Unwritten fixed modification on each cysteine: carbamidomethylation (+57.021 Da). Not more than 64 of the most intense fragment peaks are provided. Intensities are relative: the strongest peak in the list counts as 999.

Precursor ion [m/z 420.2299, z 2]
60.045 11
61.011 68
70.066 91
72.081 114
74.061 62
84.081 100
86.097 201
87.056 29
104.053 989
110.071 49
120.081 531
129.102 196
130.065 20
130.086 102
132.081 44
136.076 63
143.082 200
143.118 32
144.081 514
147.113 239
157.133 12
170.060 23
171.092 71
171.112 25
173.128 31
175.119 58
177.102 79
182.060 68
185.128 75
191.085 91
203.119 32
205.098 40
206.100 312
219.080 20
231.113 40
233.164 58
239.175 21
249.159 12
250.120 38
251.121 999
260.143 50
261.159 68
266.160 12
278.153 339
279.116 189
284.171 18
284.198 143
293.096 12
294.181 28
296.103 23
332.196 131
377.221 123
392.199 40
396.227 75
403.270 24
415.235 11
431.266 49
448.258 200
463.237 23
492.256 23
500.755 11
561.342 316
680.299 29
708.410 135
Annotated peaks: imm V = 72.08, imm K-NH3 = 84.08, imm L/I = 86.10, imm M = 104.05, imm F = 120.08, y1-H2O+ = 129.10, y1-NH3+ = 130.09, internal-AV-CO = 143.12, y1+ = 147.11, internal-LA-CO = 157.13, internal-AV = 171.11, internal-LA = 185.13, internal-FL-CO = 233.16, a2+ = 251.12, y2-H2O+ = 260.14, internal-FL = 261.16, y2+ = 278.15, b2+ = 279.12, internal-LAV = 284.20, internal-FLA = 332.20, y3+ = 377.22, b3+ = 392.20, internal-LAVM = 415.24, internal-FLAV = 431.27, y4+ = 448.26, b4+ = 463.24, y5+ = 561.34, y6+ = 708.41
Best candidate: MFLAVMK (confident)
Precursor mass error: +0.9 ppm | Bond coverage: 6 of 6 | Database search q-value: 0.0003 | Protein match: N-acetyltransferase domain-containing protein (PSYICH_LOCUS9070, A0A9P0GGN0) | Protein positions: 106-112 | Organism: Psylliodes chrysocephalus | Order not shown by the fragments: none

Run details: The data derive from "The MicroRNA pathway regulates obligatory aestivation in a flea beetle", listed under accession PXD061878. Organism of origin: Psylliodes chrysocephalus. Experimental condition: material: whole body, adult females (pool of 4). enzyme=trypsin. Spectra from Q Exactive, fragmentation method HCD.